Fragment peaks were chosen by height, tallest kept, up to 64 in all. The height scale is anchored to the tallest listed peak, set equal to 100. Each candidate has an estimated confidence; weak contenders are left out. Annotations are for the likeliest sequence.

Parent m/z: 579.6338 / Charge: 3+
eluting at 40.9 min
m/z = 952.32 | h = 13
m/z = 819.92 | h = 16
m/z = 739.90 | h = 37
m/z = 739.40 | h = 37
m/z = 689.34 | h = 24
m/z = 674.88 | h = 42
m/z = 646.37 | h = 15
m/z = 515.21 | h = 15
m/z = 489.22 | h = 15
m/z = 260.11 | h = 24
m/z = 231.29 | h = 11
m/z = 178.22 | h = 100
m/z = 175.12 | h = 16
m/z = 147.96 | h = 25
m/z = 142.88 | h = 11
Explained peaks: 175.12: y1 +R | 646.37: y11++ | 674.88: y12++ +G | 739.40: y13++ +E | 260.11: b2 +VC(cam) | 739.90: y13++ iso1
Match: VC(cam)EGPK(gg)AVAAPRPDR - highly likely, 90%
Calculated monoisotopic mass: 1735.8788 Da
Share of listed intensity explained: 43%
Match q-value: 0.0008
Source protein: Cold shock domain-containing protein E1 (CSDE1, O75534)
Taxon: Homo sapiens

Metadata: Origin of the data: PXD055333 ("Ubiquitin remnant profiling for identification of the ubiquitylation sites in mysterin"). This sample is of Homo sapiens origin. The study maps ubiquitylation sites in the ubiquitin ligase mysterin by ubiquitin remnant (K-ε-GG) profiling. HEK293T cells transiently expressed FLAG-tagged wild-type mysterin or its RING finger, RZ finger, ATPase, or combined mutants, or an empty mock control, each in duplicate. Sample conditions: strain: HEK293T; material: cells; genotype: mysterin RING finger mutant (H4014N) overexpression; extract: K-ε-GG ubiquitin remnant peptide enrichment. Proteolytic enzyme: trypsin. Measured on Orbitrap Fusion Lumos (HCD).